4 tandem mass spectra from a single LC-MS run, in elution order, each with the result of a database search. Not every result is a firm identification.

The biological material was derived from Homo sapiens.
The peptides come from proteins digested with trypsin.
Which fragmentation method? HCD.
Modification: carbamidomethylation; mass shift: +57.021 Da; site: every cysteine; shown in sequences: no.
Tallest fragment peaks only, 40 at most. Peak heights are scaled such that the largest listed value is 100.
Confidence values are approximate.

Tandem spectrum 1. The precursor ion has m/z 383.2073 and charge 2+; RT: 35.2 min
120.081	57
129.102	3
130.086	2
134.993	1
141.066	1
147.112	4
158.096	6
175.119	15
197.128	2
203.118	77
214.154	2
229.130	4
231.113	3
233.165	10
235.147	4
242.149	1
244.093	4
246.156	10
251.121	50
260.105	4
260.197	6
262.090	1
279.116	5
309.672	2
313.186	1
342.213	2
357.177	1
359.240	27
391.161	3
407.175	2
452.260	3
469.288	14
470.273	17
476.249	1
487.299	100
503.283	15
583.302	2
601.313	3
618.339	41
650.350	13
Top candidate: FMQLAR
Estimated probability: 90%
Not ruled out: FMQIAR, probability 10%
These differ only by I and L, which have the same mass.
Modified residues: none
Cleavages seen: 5 of 5
Explained peaks, taking the likeliest candidate: 175.12 (y1); 246.16 (y2); 359.24 (y3); 487.30 (y4); 618.34 (y5); 309.67 (y5++); 279.12 (b2); 407.18 (b3); 229.13 (y2-NH3); 342.21 (y3-NH3); 469.29 (y4-H2O); 470.27 (y4-NH3); 601.31 (y5-NH3); 251.12 (a2); 214.15 (int QL-CO); 242.15 (int QL); 260.11 (int MQ); 313.19 (int QLA); 120.08 (Imm-F)

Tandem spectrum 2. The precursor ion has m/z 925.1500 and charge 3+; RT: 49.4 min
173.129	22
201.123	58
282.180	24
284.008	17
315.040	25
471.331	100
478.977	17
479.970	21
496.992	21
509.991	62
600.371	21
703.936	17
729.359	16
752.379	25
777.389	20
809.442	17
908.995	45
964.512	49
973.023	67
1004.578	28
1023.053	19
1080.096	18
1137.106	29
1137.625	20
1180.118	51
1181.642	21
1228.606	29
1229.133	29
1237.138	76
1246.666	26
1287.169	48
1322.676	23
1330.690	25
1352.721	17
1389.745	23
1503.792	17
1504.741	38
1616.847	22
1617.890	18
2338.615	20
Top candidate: ISVN[Deamidated]SNNVQSLLDAANQYQIEPVKK
Estimated probability: 30%
Not ruled out: ISVNSNNVQ[Deamidated]SLLDAANQYQIEPVKK, probability 25%; ISVNSNNVQSLLDAANQYQIEPVKK via the M+1 peak, probability 10%; ISVNSN[Deamidated]NVQSLLDAANQYQIEPVKK, probability 10%
Explained peaks, taking the likeliest candidate: 471.33 (y4); 600.37 (y5); 1004.58 (y8); 1246.67 (y10); 1503.79 (y13); 752.38 (y13++); 1616.85 (y14); 909.00 (y16++); 973.02 (y17++); 1180.12 (y21++); 1287.17 (y23++); 1330.69 (y24++); 201.12 (b2); 964.51 (y17-NH3++); 1228.61 (y22-H2O++); 1229.13 (y22-NH3++); 282.18 (b3-H2O); 173.13 (a2)

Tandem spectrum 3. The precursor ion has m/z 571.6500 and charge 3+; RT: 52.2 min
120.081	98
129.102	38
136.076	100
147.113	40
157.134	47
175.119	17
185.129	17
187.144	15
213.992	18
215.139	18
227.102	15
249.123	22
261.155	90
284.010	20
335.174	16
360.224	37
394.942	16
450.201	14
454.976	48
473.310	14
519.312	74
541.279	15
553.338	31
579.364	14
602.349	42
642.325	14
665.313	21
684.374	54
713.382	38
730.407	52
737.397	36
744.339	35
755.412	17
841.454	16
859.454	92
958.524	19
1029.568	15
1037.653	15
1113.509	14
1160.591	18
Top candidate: LTGPALMAVEQELVNK
Estimated probability: 90%
Modified residues: none
Cleavages seen: 11 of 15
Explained peaks: 147.11 (y1); 261.16 (y2); 360.22 (y3); 473.31 (y4); 602.35 (y5); 730.41 (y6); 859.45 (y7); 958.52 (y8); 1029.57 (y9); 1160.59 (y10); 215.14 (b2); 553.34 (b6); 684.37 (b7); 755.41 (b8); 129.10 (y1-H2O); 713.38 (y6-NH3); 841.45 (y7-H2O); 737.40 (b8-H2O); 187.14 (a2); 157.13 (int AL-CO); 185.13 (int AL)

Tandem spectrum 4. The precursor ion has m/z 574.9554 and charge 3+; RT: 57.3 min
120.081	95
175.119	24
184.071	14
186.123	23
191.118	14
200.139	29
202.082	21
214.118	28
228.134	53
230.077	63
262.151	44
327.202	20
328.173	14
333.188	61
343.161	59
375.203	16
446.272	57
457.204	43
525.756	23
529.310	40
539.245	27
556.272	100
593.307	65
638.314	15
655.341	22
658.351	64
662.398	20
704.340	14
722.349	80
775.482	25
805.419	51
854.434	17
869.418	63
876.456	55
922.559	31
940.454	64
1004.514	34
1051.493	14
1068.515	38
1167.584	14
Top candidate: NDINVVQAFEM[Oxidation]LASR
Estimated probability: 99%
Modified residues: oxidation on M11
Cleavages seen: 13 of 14
Explained peaks: 175.12 (y1); 262.15 (y2); 333.19 (y3); 446.27 (y4); 593.31 (y5); 722.35 (y6); 869.42 (y7); 940.45 (y8); 1068.52 (y9); 1167.58 (y10); 230.08 (b2); 343.16 (b3); 457.20 (b4); 556.27 (b5); 655.34 (b6); 854.43 (b8); 529.31 (y5-CH4SO); 658.35 (y6-CH4SO); 704.34 (y6-H2O); 805.42 (y7-CH4SO); 876.46 (y8-CH4SO); 1004.51 (y9-CH4SO); 1051.49 (y9-NH3); 525.76 (y9-H2O++); 539.25 (b5-NH3); 638.31 (b6-NH3); 202.08 (a2); 186.12 (int NV-CO); 200.14 (int IN-CO); 214.12 (int NV); 228.13 (int IN); 327.20 (int INV); 120.08 (Imm-F)